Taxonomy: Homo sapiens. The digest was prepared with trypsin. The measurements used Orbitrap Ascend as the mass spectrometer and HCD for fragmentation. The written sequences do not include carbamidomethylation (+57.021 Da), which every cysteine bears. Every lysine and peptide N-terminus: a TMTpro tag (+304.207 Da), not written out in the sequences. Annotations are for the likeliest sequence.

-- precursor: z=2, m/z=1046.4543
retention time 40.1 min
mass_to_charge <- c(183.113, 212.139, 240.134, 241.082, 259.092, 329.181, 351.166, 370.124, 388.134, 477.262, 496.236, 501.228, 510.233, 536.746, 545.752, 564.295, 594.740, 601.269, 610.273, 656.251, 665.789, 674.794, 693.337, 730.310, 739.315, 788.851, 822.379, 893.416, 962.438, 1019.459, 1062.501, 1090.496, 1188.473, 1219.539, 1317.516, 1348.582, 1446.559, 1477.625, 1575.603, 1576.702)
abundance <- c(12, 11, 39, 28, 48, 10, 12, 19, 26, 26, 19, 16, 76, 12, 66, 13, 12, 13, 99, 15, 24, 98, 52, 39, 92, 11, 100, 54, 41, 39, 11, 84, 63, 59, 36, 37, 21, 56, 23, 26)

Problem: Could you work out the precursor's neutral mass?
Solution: Evaluating 2 × (m/z − 1.00728) gives 2090.894 Da.

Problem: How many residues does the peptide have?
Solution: Residue count: 18.

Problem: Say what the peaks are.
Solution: 241.082 -> int EE-H2O | 259.092 -> int EE | 329.181 -> int GTVA | 370.124 -> int EEE-H2O | 388.134 -> int EEE | 477.262 -> b2+ | 564.295 -> b3+ | 693.337 -> b4+ | 822.379 -> b5+ | 893.416 -> b6+ | 962.438 -> b7-H3PO4+ | 1019.459 -> b8-H3PO4+ | 1090.496 -> b9-H3PO4+ | 1188.473 -> b9+ | 1219.539 -> b10-H3PO4+ | 1317.516 -> b10+ | 1348.582 -> b11-H3PO4+ | 1446.559 -> b11+ | 1477.625 -> b12-H3PO4+ | 1575.603 -> b12+ | 1576.702 -> b13-H3PO4+

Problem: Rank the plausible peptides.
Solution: GDSEEAS(+79.97)GAEEEVGTVAA (prob. 0.99)

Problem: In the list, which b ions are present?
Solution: b2, b3, b4, b5, b6, b9, b10, b11 and b12.